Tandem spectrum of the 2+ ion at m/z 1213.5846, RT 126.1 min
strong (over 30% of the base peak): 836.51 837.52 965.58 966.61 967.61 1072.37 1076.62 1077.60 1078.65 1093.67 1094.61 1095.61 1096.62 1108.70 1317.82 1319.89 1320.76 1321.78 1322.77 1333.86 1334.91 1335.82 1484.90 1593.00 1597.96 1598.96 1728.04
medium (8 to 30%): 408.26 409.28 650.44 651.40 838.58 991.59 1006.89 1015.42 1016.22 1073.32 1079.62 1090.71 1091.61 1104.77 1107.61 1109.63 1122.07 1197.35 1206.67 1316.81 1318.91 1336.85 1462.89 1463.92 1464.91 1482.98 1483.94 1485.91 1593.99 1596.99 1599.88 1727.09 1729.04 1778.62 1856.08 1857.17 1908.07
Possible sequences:
#1 VSVLC[+71.0371]QENYLIQEGEEITC[+57.0215]K (speculative)
Precursor neutral mass: 2425.155 Da
Fragment matches:
- 408.26: y3
- 650.44: y5
- 836.51: y7
- 965.58: y8
- 1093.67: y9
- 1206.67: y10
- 1319.89: y11
- 1482.98: y12
- 1596.99: y13
- 1107.61: b9
- 1333.86: b11
- 1076.62: y9-17
- 1090.71: b9-17
- 1316.81: b11-17

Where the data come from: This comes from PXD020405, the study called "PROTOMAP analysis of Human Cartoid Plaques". The analysed material came from Homo sapiens. Recorded for this sample: material: carotid atherosclerotic plaque tissue; clinical group: carotid atherosclerosis; method: SDS-PAGE in-gel tryptic digest, label-free LC-MS/MS; fraction: gel band 3. Proteolysis was carried out with trypsin. Dissociation method: CID. Expect fragment mass errors of up to 0.5 m/z.